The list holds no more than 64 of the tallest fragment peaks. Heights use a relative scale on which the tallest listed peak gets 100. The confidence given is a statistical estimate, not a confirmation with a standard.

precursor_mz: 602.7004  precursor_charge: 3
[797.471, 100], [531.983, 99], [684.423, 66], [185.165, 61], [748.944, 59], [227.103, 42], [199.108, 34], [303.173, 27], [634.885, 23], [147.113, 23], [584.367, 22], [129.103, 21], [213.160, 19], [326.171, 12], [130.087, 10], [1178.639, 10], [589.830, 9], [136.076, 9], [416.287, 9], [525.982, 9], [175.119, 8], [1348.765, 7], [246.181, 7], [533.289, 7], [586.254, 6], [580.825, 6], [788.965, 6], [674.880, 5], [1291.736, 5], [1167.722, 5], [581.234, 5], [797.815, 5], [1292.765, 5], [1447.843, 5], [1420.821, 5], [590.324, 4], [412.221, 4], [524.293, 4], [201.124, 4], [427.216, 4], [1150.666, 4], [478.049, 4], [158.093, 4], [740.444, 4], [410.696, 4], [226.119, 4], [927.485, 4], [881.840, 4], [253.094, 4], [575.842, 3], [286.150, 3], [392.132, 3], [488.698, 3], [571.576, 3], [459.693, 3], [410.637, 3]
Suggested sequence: VLPEVTPNRLASIIGVK
Probability: 0.99
Could also be: none close
Modifications: none; Elemental formula: C82H144N22O23; Precursor error: +1.1 ppm; Intensity explained: 76%; Cleavages seen: 8 of 16; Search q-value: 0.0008; Taxon: Mus musculus; Order not shown by the fragments: V1-L2, P7-I13, I14-G15
Ions assigned: y1 147.113, y2 246.181, y4 416.287, y11 1167.722, y11(2+) 584.367, y12(2+) 634.885, y13(2+) 684.423, y14(2+) 748.944, y15(2+) 797.471, y15(3+) 531.983, b2 213.160, y1-18 129.103, y1-17 130.087, a2 185.165, TP internal 199.108, VT internal 201.124, PE internal 227.103, PEV internal 326.171, VTPN internal 412.221, PEVT internal 427.216

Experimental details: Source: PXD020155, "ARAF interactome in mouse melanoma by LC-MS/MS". Species: Mus musculus. Sample conditions: strain: NRAS-mutated mouse melanoma cells; material: cultured melanoma cells; medium: HAM F-12 with 10% fetal bovine serum; extract: anti-ARAF immunoprecipitation, on-bead tryptic digest. For digestion, trypsin was used. Acquisition details: instrument Q Exactive HF-X, fragmentation HCD.